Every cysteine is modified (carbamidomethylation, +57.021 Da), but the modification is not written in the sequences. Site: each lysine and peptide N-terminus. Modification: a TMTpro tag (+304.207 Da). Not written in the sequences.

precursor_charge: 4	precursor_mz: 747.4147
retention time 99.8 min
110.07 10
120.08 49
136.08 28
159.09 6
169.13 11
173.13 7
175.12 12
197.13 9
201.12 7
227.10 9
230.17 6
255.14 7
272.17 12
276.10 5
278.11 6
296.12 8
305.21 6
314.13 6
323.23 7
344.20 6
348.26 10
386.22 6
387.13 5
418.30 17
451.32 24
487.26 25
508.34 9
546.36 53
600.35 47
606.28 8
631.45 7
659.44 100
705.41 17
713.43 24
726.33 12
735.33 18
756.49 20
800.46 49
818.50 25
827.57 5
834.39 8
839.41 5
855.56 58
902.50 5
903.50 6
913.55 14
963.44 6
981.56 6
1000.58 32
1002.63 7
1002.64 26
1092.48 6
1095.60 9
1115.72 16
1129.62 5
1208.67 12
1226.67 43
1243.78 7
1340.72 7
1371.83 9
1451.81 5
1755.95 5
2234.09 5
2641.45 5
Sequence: LQLPVFLQQM(+15.99)QNPESLSILTNPR
P(correct): 99%
Molecular formula: C127[13C]7H221N33[15N]2O39S; Calculated mass: 2985.6282 Da; Intensity explained: 71%; Bonds covered: 21 of 22; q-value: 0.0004; Neutral mass: 2985.630 Da; Residues the ladder does not order: M10-Q11
Explained peaks: immonium F 120.08, int PV-CO 169.13, int SL-CO 173.13, y1 175.12, int PV 197.13, int SL 201.12, int PE 227.10, y2-NH3 255.14, y2 272.17, int QM(+15.99) 276.10, int PES-H2O 296.12, whole tag 305.21, int PES 314.13, int PVF 344.20, y3 386.22, b1 418.30, y4 487.26, b2 546.36, y5 600.35, a3 631.45, b3 659.44, y6 713.43, b4 756.49, y7 800.46, a5 827.57, b5 855.56, y8 913.55, y9 1000.58, b6 1002.63, b7 1115.72, y10 1129.62, y11-H2O 1208.67, y11 1226.67, b8 1243.78, y12 1340.72, b9 1371.83

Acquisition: Species sampled: Rattus norvegicus. Sample details: material: hippocampus; time: young adult (8 weeks old at start); tmt mix: ethanol gavage and water gavage rats; fraction: 19. Protein digestion was performed with trypsin. Source instrument: Q Exactive HF.